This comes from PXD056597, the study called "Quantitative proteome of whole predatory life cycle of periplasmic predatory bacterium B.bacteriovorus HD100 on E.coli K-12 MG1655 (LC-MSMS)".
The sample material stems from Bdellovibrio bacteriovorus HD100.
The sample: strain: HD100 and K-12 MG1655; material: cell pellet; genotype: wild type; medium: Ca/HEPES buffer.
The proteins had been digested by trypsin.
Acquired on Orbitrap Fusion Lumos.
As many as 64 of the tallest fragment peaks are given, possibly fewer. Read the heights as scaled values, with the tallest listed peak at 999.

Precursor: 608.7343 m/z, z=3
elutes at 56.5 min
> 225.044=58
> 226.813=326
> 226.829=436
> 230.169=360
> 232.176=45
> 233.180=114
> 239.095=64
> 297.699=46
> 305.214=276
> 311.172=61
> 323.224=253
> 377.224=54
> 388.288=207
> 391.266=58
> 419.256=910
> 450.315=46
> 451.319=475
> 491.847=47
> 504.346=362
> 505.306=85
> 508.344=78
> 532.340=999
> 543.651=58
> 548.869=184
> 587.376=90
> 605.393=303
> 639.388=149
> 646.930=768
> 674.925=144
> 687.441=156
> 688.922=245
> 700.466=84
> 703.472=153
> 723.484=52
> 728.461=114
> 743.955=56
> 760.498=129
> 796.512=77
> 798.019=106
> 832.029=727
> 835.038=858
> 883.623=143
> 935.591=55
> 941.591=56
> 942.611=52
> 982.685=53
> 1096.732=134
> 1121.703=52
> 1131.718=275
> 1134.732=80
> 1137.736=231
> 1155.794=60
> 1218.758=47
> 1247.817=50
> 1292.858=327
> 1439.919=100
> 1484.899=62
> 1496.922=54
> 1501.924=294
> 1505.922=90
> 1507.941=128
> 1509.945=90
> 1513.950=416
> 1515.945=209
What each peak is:
  451.319 y1
  883.623 y2
  982.685 y3
  491.847 y3++
  1096.732 y4
  548.869 y4++
  1292.858 y6
  646.930 y6++
  703.472 y7++
  419.256 b1
  532.340 b2
  728.461 b4
  687.441 b7++
  391.266 a1
  504.346 a2
  700.466 a4
  311.172 internal-PVN
  305.214 whole tag
Assignment: [+304.2071]-NIPVNVK[+304.2071]K[+304.2071]
Chance of being right: 0.99
Competing matches: none close
Chemical formula: C65[13C]21H149N15[15N]6O20 | Monoisotopic mass: 1823.1814 Da | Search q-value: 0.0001 | Protein: Uncharacterized protein (Bd0641, Q6MQ44) | Location: 236-243 | Protein's organism: Bdellovibrio bacteriovorus | Observed mass: 1823.181 Da | Order taken from the database: P3-V4